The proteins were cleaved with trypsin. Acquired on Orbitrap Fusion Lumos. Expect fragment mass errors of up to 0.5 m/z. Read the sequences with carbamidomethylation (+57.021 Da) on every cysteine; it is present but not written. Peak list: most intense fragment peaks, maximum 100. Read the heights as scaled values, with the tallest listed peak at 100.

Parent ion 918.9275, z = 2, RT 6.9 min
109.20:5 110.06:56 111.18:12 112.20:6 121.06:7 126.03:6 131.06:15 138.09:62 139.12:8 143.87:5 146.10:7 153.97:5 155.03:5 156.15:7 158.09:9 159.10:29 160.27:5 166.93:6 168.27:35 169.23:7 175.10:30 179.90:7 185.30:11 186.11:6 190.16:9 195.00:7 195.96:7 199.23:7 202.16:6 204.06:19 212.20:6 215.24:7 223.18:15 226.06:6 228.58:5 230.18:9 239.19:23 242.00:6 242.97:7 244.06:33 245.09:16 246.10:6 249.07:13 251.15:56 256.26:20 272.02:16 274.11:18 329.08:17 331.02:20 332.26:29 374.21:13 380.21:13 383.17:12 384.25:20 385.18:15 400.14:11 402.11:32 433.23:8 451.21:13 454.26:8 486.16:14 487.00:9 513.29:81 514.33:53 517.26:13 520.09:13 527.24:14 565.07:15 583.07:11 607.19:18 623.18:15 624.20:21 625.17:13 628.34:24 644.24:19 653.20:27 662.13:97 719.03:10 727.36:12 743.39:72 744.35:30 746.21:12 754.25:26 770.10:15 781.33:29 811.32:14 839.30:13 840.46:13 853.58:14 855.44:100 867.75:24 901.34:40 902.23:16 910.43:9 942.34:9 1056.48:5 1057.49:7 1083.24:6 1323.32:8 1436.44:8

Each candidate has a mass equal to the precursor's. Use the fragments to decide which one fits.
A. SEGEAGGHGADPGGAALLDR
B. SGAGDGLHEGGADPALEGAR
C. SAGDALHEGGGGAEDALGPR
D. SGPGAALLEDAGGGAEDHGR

Candidate C. The matched b and y ions number 5 for A, 3 for B, 14 for C and 4 for D.

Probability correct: 0.98
Fragment matches: immonium H (110.06), a2 (131.06), y1-17 (158.09), b2 (159.10), y1 (175.10), y2 (272.02), y3 (329.08), b4 (331.02), a5 (374.21), b5 (402.11), y5 (513.29), a7 (624.20), y6 (628.34), y14^2 (662.13), b8 (781.33), y17^2 or y8-17 (811.32), y10 (942.34), y12 (1056.48)